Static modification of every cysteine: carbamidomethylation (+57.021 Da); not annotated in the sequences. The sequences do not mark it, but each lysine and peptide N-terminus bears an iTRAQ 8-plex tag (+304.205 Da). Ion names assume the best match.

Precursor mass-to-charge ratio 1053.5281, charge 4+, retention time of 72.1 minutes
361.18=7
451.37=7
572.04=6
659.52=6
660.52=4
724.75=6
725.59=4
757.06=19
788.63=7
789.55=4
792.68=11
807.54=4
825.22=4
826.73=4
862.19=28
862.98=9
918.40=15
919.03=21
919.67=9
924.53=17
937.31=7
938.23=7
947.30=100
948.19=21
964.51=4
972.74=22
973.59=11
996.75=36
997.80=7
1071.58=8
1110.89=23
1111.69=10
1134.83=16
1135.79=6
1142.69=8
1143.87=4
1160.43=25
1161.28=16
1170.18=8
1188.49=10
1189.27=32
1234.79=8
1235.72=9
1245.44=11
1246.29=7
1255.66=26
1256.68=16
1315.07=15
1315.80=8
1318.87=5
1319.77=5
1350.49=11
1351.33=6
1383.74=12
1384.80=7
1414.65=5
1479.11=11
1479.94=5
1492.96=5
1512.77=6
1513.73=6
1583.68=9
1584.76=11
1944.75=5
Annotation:
451.37  y1+ +K
659.52  y3+ +HA
788.63  y11++
862.19  y12++ +F
918.40  y13++ +L
947.30  y14++ +G
996.75  y15++ +V
1134.83  y17++ +YL
1170.18  y18++ +A
1234.79  y19++ +E
1315.07  y20++ +C
1350.49  y21++ +A
1414.65  y22++ +E
1479.11  y23++ +Q
924.53  b6+
1071.58  b7+ +M(ox)
1142.69  b8+ +A
1255.66  b9+ +L
1383.74  b10+ +Q
1512.77  b11+ +E
1583.68  b12+ +A
792.68  b12++
972.74  b15++ +CEA
1110.89  b17++ +YL
1160.43  b18++ +V
1188.49  b19++ +G
1245.44  b20++ +L
1318.87  b21++ +F
807.54  b5-H2O+
757.06  y17+++ or b11++
1143.87  b8+ M+1
1256.68  b9+ M+1
1384.80  b10+ M+1
1513.73  b11+ M+1
1584.76  b12+ M+1
Ranking:
- FQSSAVM(ox)ALQEACEAYLVGLFEDTNLCAIHAK, 0.99
Molecular formula: C171[13C]14H292N46[15N]2O57S3
Calculated mass: 4210.0998 Da
Bonds covered: 17 of 31
Measured neutral mass: 4210.083 Da
Stretches of unproven order: F1-V6, Y16-L17, E22-I29, H30-A31

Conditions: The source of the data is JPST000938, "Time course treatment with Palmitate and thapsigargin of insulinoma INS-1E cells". The sample under study is from Rattus rattus. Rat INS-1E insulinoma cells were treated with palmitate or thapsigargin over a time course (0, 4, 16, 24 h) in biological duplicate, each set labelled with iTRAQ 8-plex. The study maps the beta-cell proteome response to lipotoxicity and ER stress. Experimental condition: material: INS-1E insulinoma cells; strain: INS-1E. Peptides were produced with trypsin as the protease. How were the spectra acquired? On LTQ Orbitrap Velos, using CID. Fragment m/z values are accurate only to about 0.5.